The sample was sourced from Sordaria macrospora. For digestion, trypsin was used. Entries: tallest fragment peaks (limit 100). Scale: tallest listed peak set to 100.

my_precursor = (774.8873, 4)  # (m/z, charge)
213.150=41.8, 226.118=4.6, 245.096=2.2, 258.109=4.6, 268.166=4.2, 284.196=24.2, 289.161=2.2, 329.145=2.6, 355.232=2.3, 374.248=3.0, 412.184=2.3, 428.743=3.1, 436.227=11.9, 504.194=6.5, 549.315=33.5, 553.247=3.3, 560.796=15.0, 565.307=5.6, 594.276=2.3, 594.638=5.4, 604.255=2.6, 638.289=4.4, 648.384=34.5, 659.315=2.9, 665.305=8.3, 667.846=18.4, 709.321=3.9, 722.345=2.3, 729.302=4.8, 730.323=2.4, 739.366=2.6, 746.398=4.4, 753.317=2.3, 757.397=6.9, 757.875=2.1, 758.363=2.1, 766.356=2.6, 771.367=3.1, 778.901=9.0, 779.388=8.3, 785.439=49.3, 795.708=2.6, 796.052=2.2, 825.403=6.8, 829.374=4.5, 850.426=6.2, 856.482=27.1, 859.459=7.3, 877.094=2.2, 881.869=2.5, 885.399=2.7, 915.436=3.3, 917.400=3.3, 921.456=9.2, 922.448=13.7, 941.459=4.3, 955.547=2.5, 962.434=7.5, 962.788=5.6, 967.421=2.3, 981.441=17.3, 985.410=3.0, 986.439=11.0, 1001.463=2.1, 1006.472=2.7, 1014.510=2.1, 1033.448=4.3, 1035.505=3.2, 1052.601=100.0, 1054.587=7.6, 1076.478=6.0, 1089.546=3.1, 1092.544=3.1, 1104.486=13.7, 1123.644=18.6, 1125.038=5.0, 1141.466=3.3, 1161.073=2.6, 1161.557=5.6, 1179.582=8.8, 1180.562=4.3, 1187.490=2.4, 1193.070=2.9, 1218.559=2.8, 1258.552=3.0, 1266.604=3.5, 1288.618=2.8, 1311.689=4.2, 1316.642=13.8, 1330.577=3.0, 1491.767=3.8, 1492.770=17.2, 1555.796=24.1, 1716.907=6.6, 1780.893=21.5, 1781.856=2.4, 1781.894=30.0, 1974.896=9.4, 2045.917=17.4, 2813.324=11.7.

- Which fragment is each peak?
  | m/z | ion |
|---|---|
| 226.118 | internal PGA |
| 245.096 | internal PM[Oxidation] |
| 258.109 | internal AAD |
| 268.166 | internal APV |
| 284.196 | b3 |
| 289.161 | y2 |
| 329.145 | internal AADA |
| 355.232 | b4 |
| 428.743 | y7^2+ |
| 436.227 | y3 |
| 504.194 | internal PM[Oxidation]GMA |
| 549.315 | y4 |
| 648.384 | y5 |
| 771.367 | b17^2+ |
| 785.439 | y6 |
| 850.426 | b9 |
| 856.482 | y7 |
| 955.547 | y8 |
| 1035.505 | b11 |
| 1052.601 | y9 |
| 1123.644 | y10 |
| 1161.557 | b13-H2O |
| 1179.582 | b13 |
| 1311.689 | y12 |
| 1316.642 | b14 |
| 1555.796 | y14 |
| 1716.907 | y17-CH4SO |
| 1780.893 | y17 |
| 1781.894 | y17 iso1 |
| 2813.324 | y28 |

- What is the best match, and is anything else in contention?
  1. VLAADATAHANSGHPGAPM[Oxidation]GMAPVAHVLFNR (high, 85%)
2. VLAADATAHANSGHPGAPMGM[Oxidation]APVAHVLFNR (very low, 10%)